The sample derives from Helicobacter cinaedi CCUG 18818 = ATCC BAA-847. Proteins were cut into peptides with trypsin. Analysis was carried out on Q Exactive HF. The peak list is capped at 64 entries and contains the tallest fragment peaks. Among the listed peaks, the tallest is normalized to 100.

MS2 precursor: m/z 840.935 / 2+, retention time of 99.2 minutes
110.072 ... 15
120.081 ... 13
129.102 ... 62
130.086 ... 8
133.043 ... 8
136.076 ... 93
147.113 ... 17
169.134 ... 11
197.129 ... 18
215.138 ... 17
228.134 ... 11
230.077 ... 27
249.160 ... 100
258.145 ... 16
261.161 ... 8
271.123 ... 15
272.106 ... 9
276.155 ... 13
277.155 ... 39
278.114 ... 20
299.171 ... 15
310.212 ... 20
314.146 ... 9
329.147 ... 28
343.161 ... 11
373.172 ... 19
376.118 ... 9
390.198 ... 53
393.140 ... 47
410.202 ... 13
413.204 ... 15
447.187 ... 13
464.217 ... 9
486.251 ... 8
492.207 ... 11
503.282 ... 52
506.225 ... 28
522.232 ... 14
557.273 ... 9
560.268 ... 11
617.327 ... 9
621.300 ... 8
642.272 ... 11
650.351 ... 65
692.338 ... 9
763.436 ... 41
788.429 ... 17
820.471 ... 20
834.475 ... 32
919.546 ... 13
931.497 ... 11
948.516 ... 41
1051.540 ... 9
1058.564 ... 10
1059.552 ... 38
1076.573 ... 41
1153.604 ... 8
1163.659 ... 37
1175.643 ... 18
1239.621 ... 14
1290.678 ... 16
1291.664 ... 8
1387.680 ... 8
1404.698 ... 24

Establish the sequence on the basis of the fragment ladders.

The precursor ion at m/z 840.935 carries charge 2+, so its neutral mass is 1679.855 Da.

Here is the y series, read from the C-terminus and starting from water plus a proton (19.018):
y1 147.113: +128.095 = K
y2 276.155: +129.042 = E
y3 390.198: +114.043 = N
y4 503.282: +113.084 = L/I
y5 650.351: +147.069 = F
y6 763.436: +113.085 = L/I
y7 834.475: +71.039 = A
y8 948.516: +114.041 = N
y9 1076.573: +128.057 = Q
y10 1175.643: +99.070 = V
y11 1290.678: +115.035 = D
What is left from the last y ion to MH+: 390.18 = an unread stretch

b ladder from the N-terminus, baseline proton = 1.007:
b2 277.155: +276.148 = a gap that could be L/I + Y
b4 506.225: +229.070 = a gap that could be D + N
b ion 1291.664: +785.439 = an unread stretch
MH+ - H2O - last b ion: 371.19 = an unread stretch

Joining the ladders at b 277.155 and y 1290.678: 114.04 = N

So far the sequence reads [gap 276.148]NDVQNALFLNEK, with masses in place of the unread parts. L = Leu or Ile.

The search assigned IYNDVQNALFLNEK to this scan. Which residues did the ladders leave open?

Gap 276.148 -> IY (276.147)
Peptide mass: 1679.852 Da (calculated).

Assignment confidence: almost certain
Fragment ions: 147.113 is y1; 276.155 is y2; 390.198 is y3; 503.282 is y4; 650.351 is y5; 763.436 is y6; 834.475 is y7; 948.516 is y8; 1076.573 is y9; 1175.643 is y10; 1290.678 is y11; 277.155 is b2; 506.225 is b4; 1291.664 is b11; 129.102 is y1-H2O; 130.086 is y1-NH3; 258.145 is y2-H2O; 373.172 is y3-NH3; 486.251 is y4-NH3; 931.497 is y8-NH3; 1058.564 is y9-H2O; 1059.552 is y9-NH3; 249.160 is a2; 228.134 is internal VQ; 230.077 is internal ND; 261.161 is internal LF; 278.114 is internal YN; 299.171 is internal NAL; 314.146 is internal QNA; 329.147 is internal NDV; 343.161 is internal DVQ; 393.140 is internal YND; 492.207 is internal YNDV; 120.081 is Imm-F; 136.076 is Imm-Y